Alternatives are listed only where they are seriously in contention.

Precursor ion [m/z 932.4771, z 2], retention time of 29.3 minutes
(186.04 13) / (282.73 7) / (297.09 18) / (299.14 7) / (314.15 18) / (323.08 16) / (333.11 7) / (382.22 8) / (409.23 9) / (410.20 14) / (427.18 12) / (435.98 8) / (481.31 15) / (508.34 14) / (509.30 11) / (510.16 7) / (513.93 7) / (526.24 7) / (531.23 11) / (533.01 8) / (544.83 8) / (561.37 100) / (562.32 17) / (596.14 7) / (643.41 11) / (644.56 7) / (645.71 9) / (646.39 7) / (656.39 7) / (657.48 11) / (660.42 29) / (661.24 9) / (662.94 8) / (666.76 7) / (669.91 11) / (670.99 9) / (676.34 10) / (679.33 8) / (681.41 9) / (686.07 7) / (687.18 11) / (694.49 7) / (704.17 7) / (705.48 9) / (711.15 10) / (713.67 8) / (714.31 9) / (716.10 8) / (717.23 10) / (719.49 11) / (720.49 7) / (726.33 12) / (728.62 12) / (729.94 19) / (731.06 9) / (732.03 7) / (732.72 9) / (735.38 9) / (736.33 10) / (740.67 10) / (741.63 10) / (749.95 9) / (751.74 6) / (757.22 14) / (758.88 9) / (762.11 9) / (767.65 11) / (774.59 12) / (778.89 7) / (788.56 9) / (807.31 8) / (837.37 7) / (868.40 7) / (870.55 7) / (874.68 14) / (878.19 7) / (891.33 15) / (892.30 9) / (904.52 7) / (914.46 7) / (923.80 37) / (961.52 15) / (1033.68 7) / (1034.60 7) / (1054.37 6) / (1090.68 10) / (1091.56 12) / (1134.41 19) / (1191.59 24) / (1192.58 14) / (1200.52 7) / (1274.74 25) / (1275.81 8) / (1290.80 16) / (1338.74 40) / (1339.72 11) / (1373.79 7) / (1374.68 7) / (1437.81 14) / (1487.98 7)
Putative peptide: QGQLVM(ox)TESTIVPTTSR
Match probability: 99%
Other candidates: nothing close
Error: -0.6 ppm
Explained intensity: 44%
Bonds covered: 12 of 16
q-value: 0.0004
Protein match: Nucleotide sugar dehydrogenase (Ccel_2807, B8I7N0)
Precursor neutral mass: 1862.940 Da
Marked peaks: 561.37 (y5) | 1338.74 (y12) | 923.80 (precursor-H2O^2+) | 660.42 (y6) | 1191.59 (y11) | 314.15 (b3) | 297.09 (b3-NH3) | 562.32 (y5 isotope) | 481.31 (y9^2+) | 961.52 (y9) | 1437.81 (y13) | 508.34 (b5-H2O) | 874.68 (y8) | 410.20 (b4-NH3) | 1192.58 (y11 isotope) | 186.04 (b2) | 1091.56 (b10) | 427.18 (b4) | 643.41 (y6-NH3) | 669.91 (y12^2+) | 719.49 (y13^2+) | 1339.72 (y12 isotope) | 1090.68 (y10) | 661.24 (y6 isotope) | 409.23 (b4-H2O) | 526.24 (b5) | 656.39 (b6-NH3) | 868.40 (y16^2+)

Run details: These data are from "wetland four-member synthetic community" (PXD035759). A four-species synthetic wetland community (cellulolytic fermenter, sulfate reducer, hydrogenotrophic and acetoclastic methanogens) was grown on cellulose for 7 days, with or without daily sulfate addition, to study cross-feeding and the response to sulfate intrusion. Sample details: organism: Ruminiclostridium cellulolyticum + Desulfovibrio vulgaris + Methanospirillum hungatei + Methanosaeta concilii; strain: H10 + Hildenborough + JF-1 + GP6; material: cells (quad-culture cell pellet); medium: modified VM medium with 10 g/L cellulose. Digestion of the proteins employed trypsin. Instrument: LTQ Orbitrap Elite (fragmentation by HCD). Fragment tolerance: 0.5 m/z.